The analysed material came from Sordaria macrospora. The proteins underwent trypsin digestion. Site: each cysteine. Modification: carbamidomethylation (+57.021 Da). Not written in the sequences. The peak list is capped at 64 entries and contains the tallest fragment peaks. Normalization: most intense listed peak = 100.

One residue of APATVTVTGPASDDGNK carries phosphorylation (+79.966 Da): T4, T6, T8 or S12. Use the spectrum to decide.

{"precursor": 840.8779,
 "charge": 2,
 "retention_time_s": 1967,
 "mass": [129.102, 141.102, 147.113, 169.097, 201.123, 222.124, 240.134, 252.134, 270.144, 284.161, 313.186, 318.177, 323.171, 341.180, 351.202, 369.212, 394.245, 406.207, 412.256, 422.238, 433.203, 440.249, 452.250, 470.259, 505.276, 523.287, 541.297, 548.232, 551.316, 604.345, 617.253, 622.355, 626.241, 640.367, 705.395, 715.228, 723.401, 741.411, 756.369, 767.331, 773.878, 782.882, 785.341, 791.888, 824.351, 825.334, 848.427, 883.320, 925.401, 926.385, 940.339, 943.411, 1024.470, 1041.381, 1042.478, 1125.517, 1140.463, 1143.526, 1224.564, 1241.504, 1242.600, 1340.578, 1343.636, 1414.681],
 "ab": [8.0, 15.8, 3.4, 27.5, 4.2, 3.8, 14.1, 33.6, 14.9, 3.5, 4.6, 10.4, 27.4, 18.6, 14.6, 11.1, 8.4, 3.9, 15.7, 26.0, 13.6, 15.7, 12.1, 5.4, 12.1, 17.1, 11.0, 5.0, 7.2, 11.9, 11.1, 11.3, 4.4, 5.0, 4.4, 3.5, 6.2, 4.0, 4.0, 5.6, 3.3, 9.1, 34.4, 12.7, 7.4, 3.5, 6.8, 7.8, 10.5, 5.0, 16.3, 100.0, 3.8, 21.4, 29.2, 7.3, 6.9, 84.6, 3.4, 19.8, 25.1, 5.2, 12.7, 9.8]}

S12, not T8, is consistent with b8 at 741.411, y8 at 883.320 and y9 at 940.339. On the basis of b6 at 541.297, y9 at 940.339 and y10 at 1041.381, the site that fits is S12, not T6. Modification at S12 explains b4 at 341.180, y10 at 1041.381 and y12 at 1241.504; modification at T4 does not. APATVTVTGPAS[+79.9663]DDGNK, modified at S12.

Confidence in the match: secure, 99%
Annotated peaks:
y10-98	943.411
y12-98	1143.526
y8-98	785.341
int(PAT-18)	252.134
y11-98	1042.478
b2	169.097
b4-18	323.171
b5-18	422.238
y13-98	1242.600
y10	1041.381
y12	1241.504
b4	341.180
b6-18	523.287
y9	940.339
a2	141.102
b5	440.249
a5	412.256
int(PAT)	270.144
b3	240.134
y4	433.203
y14-98	1343.636
p-98^2	791.888
b7-18	622.355
y6-98	617.253
int(PATV)	369.212
b6	541.297
y3	318.177
y15-98	1414.681
y1-18	129.102
y8	883.320
y11	1140.463
b8-18	723.401
int(PATVT)	470.259
y13	1340.578
y5	548.232
b7	640.367
a4	313.186
int(TV)	201.123
y16-98^2	756.369
b8	741.411
b3-18	222.124
y6	715.228
y1	147.113